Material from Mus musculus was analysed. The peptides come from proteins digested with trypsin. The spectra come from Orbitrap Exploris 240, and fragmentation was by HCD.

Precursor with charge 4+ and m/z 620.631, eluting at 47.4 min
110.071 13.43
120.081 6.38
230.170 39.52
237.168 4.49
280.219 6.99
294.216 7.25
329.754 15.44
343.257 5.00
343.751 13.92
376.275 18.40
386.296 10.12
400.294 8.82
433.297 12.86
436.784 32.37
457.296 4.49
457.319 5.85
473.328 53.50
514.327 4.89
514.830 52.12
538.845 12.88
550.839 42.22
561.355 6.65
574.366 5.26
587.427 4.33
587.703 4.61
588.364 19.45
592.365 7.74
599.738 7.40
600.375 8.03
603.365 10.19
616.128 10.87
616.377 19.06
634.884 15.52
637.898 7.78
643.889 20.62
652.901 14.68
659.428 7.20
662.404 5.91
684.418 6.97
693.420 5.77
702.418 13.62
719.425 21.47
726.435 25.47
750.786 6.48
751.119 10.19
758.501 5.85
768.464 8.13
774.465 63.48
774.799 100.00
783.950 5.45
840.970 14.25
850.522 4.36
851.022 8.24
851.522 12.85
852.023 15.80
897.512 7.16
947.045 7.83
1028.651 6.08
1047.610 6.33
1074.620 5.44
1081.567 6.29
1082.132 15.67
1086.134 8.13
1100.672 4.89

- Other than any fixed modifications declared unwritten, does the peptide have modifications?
  Yes, as follows: a TMT 6/10/11-plex tag on the N-terminus, a TMT 6/10/11-plex tag on K1, a TMT 6/10/11-plex tag on K9 and a TMT 6/10/11-plex tag on K14.

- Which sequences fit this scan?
  1. [TMT6plex]-K[TMT6plex]VINDFVEK[TMT6plex]GTQGK[TMT6plex], near certain, 99%

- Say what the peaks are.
  514.830 b5^2+; 230.170 tag ion; 726.435 y9^2+; 719.425 y5; 643.889 y8-18^2+; 588.364 b6^2+; 616.377 p-17^4+; 376.275 y1; 652.901 y8^2+; 840.970 y11^2+; 343.751 b2^2+; 702.418 b8^2+; 538.845 y6^2+; 433.297 y2; 616.128 p-18^4+; 603.365 y7^2+; 400.294 b3^2+; 947.045 y13^2+; 637.898 b7^2+; 294.216 b1^2+; 897.512 y12^2+; 561.355 y3; 120.081 F immonium; 1028.651 b5; 662.404 y4; 457.319 b4^2+; 693.420 b8-18^2+; 783.950 y10^2+; 587.703 b9^3+; 587.427 b1

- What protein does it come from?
  Alpha-1-antitrypsin 1-1 (Serpina1a, P07758), residues 173 to 186; it is shared, with other genes numbering 4.

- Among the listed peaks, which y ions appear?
  y1, y2, y3, y4, y5, y6, y7, y8, y9, y10, y11, y12 and y13.